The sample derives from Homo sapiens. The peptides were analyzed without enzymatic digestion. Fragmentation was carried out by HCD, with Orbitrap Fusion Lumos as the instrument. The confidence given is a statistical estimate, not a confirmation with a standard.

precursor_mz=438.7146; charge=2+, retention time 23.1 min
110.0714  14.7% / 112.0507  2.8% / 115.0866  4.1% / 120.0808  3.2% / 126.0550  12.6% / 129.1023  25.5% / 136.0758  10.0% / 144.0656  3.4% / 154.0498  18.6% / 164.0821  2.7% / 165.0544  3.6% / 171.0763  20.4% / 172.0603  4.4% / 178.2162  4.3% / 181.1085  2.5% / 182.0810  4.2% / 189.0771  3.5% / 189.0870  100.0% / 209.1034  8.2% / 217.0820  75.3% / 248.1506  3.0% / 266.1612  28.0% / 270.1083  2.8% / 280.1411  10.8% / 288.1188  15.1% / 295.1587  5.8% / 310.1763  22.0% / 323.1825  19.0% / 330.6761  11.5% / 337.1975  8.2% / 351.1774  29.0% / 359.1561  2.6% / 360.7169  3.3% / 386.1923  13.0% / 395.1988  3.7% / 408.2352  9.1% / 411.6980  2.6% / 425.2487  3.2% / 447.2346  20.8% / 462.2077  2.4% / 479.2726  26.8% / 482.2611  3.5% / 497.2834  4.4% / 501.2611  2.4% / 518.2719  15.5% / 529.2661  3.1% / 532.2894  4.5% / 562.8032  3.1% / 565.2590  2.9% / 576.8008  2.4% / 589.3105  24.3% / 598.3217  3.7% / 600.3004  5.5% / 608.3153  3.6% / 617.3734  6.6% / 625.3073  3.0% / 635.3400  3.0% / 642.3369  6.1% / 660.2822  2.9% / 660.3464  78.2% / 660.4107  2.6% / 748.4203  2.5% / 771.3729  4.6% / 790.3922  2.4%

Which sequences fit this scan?
SEAAAHKY
Estimated probability: 99%

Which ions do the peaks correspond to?
ion	m/z
a2	189.0870
y6	660.3464
b2	217.0820
int(AAAH)	351.1774
int(HK)	266.1612
y5	589.3105
y2	310.1763
y3	447.2346
y4	518.2719
b3	288.1188
imm(H)	110.0714
y7-H2O^2+	386.1923
y6^2+	330.6761
int(AAH)	280.1411
imm(Y)	136.0758
int(AAHK)	408.2352
int(AH)	209.1034
int(AHK)	337.1975
y5^2+	295.1587
y7-H2O	771.3729
y1	182.0810
y7^2+	395.1988
b3-H2O	270.1083
b4	359.1561
int(AH-CO)	181.1085

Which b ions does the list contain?
b2, b3 and b4.